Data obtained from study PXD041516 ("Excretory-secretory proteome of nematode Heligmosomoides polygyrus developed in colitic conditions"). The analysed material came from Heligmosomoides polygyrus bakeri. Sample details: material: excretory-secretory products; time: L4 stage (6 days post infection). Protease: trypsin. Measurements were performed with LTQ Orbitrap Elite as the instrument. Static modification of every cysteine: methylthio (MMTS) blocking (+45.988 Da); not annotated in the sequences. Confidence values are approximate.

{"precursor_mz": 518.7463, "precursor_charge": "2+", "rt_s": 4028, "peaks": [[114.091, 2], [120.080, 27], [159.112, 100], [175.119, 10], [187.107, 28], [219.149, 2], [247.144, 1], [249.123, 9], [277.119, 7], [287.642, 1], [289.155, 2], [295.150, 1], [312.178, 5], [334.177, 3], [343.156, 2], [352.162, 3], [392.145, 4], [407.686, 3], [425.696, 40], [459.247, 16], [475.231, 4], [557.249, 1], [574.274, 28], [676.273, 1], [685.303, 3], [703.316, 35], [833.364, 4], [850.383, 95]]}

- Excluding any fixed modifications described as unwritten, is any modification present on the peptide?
  Modifications to report: none.

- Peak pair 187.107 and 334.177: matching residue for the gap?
  The distance between the peaks is 147.070, which fits the residue mass of phenylalanine (F), 147.068.

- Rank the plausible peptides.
  SVFEDFHR - 0.99

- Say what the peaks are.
  175.119 -> y(1), 312.178 -> y(2), 459.247 -> y(3), 574.274 -> y(4), 287.642 -> y(4)^2+, 703.316 -> y(5), 352.162 -> y(5)^2+, 850.383 -> y(6), 425.696 -> y(6)^2+, 475.231 -> y(7)^2+, 187.107 -> b(2), 334.177 -> b(3), 295.150 -> y(2)-17, 557.249 -> y(4)-17, 685.303 -> y(5)-18, 343.156 -> y(5)-18^2+, 833.364 -> y(6)-17, 159.112 -> a(2), 219.149 -> internal VF-28, 247.144 -> internal VF, 249.123 -> internal FE-28, 277.119 -> internal FE, 392.145 -> internal FED, 120.080 -> F immonium

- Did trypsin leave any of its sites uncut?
  Zero missed sites.

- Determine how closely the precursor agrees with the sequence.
  theoretical_mz=518.7460; error=+0.6 ppm.